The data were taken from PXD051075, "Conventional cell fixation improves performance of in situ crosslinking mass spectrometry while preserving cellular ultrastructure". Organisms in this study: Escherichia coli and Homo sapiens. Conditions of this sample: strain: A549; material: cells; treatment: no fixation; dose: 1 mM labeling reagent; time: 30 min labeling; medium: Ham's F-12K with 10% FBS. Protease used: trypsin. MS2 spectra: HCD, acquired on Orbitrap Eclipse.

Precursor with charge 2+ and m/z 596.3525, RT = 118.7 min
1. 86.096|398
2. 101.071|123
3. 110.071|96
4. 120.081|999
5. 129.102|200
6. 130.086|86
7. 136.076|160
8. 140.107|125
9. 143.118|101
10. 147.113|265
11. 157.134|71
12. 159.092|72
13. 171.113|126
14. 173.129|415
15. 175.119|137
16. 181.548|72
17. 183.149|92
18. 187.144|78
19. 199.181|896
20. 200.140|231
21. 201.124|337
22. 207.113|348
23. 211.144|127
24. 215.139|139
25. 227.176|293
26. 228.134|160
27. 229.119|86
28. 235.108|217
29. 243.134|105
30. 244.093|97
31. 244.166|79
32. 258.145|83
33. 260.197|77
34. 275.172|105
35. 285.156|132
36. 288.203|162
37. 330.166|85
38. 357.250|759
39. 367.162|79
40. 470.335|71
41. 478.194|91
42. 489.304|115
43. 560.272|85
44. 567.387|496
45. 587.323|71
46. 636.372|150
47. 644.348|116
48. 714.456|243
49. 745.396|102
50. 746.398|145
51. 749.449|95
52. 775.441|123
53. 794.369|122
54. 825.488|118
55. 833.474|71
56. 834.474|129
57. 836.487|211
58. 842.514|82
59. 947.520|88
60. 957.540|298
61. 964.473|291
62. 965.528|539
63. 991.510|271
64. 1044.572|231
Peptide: LIESLFTIQK, probability 0.99
Modifications: none; Molecular formula: C56H94N12O16; Precursor mass error: -0.5 ppm; Matched intensity: 38%; Taxon: Homo sapiens; Observed mass: 1190.690 Da; Residues the ladder does not order: T7-I8
Fragment ions:
  147.113 y1
  275.172 y2
  489.304 y4
  636.372 y5
  749.449 y6
  836.487 y7
  965.528 y8
  227.176 b2
  129.102 y1-18
  130.086 y1-17
  258.145 y2-17
  947.520 y8-18
  199.181 a2
  330.166 internal IES
  86.096 immonium L/I
  101.071 immonium Q
  120.081 immonium F
Further peaks fit a co-eluting peptide: FSDQFPLPLK/2 at m/z 596.32, with b2 235.108, y2 260.197, y3 357.250, y4 470.335, b4 478.194, y5 567.387, y6 714.456, y7 842.514, y8 957.540, y9 1044.572